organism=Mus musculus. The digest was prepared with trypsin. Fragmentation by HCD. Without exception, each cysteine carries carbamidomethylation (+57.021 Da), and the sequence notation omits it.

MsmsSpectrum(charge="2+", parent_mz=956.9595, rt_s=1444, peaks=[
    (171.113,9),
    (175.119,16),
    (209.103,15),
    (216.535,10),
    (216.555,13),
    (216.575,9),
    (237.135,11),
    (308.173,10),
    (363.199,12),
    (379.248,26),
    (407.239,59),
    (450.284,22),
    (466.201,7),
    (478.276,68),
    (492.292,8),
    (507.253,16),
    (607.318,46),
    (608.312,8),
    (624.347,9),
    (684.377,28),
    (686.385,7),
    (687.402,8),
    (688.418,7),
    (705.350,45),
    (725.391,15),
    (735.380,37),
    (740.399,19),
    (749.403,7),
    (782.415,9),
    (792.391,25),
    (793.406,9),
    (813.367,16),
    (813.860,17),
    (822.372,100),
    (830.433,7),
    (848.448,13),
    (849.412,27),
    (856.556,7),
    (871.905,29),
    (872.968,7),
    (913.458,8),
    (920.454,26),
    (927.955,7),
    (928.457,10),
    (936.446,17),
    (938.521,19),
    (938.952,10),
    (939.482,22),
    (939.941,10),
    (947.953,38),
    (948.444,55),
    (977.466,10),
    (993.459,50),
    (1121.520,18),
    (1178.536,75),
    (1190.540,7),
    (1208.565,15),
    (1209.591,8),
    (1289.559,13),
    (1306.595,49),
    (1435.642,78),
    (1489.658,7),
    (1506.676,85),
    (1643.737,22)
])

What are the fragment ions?
y1 +R (175.119), y3 +ST (363.199), y5 +GS (507.253), y7 +PT (705.350), y9 +GS (849.412), y10 +S (936.446), y11 +G (993.459), y13 +GQ (1178.536), y14 +Q (1306.595), y15 +E (1435.642), y16 +A (1506.676), y17 +H (1643.737), y17++ (822.372), y18++ +V (871.905), y19++ +L (928.457), b2 +GL (171.113), b4 +VH (407.239), b5 +A (478.276), b6 +E (607.318), b7 +Q (735.380), b8 +G (792.391), b9 +Q (920.454), b12 +GSG (1121.520), b13 +S (1208.565), y14-NH3 (1289.559), y16-NH3 (1489.658), y17-H2O++ (813.367), y17-NH3++ (813.860), b13-H2O (1190.540), a4 (379.248), a5 (450.284), p-H2O++ (947.953), p-NH3++ (948.444), int HA (209.103), int VH (237.135), int VHA (308.173), int HAEQ (466.201)

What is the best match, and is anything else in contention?
1. GLVHAEQGQGSGSPTGSSTR (prob. 99%)